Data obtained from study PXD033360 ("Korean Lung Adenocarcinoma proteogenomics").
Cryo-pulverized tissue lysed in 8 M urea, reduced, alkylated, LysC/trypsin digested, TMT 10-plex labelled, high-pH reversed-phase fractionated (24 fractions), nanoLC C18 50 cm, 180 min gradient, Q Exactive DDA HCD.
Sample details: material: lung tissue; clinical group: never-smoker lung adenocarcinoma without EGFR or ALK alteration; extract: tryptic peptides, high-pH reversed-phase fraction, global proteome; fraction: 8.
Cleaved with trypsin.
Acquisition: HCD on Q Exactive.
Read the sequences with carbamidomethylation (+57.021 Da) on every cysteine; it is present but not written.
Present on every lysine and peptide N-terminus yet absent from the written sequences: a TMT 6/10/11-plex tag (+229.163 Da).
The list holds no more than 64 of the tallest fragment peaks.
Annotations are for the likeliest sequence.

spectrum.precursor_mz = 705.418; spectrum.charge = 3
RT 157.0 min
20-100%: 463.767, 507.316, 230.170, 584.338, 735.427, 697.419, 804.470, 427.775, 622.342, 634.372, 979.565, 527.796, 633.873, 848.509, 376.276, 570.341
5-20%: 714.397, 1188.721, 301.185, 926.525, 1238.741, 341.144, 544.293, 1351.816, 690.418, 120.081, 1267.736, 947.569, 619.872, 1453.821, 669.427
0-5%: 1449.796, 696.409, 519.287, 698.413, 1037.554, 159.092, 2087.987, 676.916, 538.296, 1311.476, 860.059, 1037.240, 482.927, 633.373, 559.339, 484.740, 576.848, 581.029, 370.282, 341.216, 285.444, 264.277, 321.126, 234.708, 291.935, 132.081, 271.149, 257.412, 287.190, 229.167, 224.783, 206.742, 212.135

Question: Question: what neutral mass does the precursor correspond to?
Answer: (m/z − 1.00728) × 3 = 2113.232 Da.

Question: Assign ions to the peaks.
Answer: 376.276 = y1 +K | 507.316 = y2 +M | 622.342 = y3 +D | 735.427 = y4 +L | 848.509 = y5 +I | 1188.721 = y8 +QLV | 287.190 = b1 +G | 301.185 = b4^2 +TGR | 926.525 = b7 +IPD | 463.767 = b7^2 | 527.796 = b8^2 +Q | 584.338 = b9^2 +L | 633.873 = b10^2 +V | 690.418 = b11^2 +I | 804.470 = b13^2 +LD | 697.419 = b5-17 | 1037.554 = b8-17 | 519.287 = b8-17^2 | 341.144 = internal PDQ | 341.216 = internal QLV | 230.170 = tag ion | 634.372 = b10^2 isotope

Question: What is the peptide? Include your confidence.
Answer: GTGRIPDQLVILDMK
How sure: 99%

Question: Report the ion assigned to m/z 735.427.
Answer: You are looking at y4 at m/z 735.427, which corresponds to the last 4 residues (LDMK), charge 1+.